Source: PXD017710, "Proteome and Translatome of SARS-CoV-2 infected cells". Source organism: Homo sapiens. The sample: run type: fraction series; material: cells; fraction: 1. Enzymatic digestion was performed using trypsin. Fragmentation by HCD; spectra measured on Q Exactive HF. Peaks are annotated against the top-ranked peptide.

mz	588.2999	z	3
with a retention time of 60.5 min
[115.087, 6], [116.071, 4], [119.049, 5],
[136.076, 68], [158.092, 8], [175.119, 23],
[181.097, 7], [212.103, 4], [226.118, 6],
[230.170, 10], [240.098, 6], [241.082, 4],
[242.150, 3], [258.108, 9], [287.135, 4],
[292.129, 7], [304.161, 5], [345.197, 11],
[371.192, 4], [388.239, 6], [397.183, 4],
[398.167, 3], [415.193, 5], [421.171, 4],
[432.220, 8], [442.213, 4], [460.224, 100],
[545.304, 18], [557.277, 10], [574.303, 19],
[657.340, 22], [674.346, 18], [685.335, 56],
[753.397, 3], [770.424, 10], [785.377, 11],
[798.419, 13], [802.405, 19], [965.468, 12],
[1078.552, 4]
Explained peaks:
- 175.119: y1 +R
- 304.161: y2 +E
- 432.220: y3 +Q
- 545.304: y4 +I
- 674.346: y5 +E
- 802.405: y6 +Q
- 965.468: y7 +Y
- 1078.552: y8 +L
- 345.197: b1 +[TMT6plex]-D
- 460.224: b2 +D
- 557.277: b3 +P
- 685.335: b4 +Q
- 798.419: b5 +L
- 158.092: y1-NH3
- 287.135: y2-NH3
- 415.193: y3-NH3
- 785.377: y6-NH3
- 442.213: b2-H2O
- 657.340: a4
- 770.424: a5
- 226.118: int. PQ
- 240.098: int. QE-H2O
- 242.150: int. QL
- 258.108: int. QE
- 292.129: int. YQ
- 371.192: int. QEI
- 421.171: int. YQE
- 136.076: Imm-Y
- 230.170: intact tag
Rank 1: [TMT6plex]-DDPQLYQEIQER - 99%
PTMs: a TMT 6/10/11-plex tag on the N-terminus; Molecular formula: C73[13C]4H120N19[15N]O27; Precursor error: +2.4 ppm; Matched intensity: 88%; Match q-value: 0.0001; Protein: Rho guanine nucleotide exchange factor 16 (ARHGEF16, Q5VV41); Location: 211-222; Species: Homo sapiens; Precursor neutral mass: 1761.878 Da